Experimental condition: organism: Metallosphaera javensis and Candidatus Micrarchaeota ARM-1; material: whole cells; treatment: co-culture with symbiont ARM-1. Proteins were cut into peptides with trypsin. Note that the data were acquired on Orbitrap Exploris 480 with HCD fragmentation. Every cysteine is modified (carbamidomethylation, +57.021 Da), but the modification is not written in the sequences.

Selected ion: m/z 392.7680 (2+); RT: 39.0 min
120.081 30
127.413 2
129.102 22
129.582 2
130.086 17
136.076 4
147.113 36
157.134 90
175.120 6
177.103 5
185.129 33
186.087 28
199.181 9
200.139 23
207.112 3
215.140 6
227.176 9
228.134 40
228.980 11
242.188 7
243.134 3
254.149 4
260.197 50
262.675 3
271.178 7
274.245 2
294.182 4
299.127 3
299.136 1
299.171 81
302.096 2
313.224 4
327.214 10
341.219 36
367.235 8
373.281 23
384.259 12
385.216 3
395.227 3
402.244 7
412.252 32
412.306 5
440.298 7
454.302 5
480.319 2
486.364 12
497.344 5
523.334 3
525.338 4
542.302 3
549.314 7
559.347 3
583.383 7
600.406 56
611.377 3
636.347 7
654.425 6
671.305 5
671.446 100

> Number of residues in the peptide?
Residue count: 7.

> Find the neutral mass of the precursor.
That works out to 783.521 Da: (m/z − 1.00728) × 2.

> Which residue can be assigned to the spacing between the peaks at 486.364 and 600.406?
The observed gap, 114.042, agrees with the residue mass of asparagine (N), 114.043.

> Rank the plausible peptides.
LANLILK
Match confidence: almost certain

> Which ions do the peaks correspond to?
y6 (671.446), a2 (157.134), b3 (299.171), y5 (600.406), y2 (260.197), int NL (228.134), int NLI (341.219), y1 (147.113), b2 (185.129), b4 (412.252), int AN (186.087), int NL-CO (200.139), y3 (373.281), y1-H2O (129.102), y1-NH3 (130.086), y4 (486.364), precursor-NH3(2+) (384.259), int LI-CO (199.181), int LI (227.176), y2-H2O (242.188), y5-NH3 (583.383), a3 (271.178), int NLIL (454.302), a5 (497.344), b5 (525.338), b4-NH3 (395.227)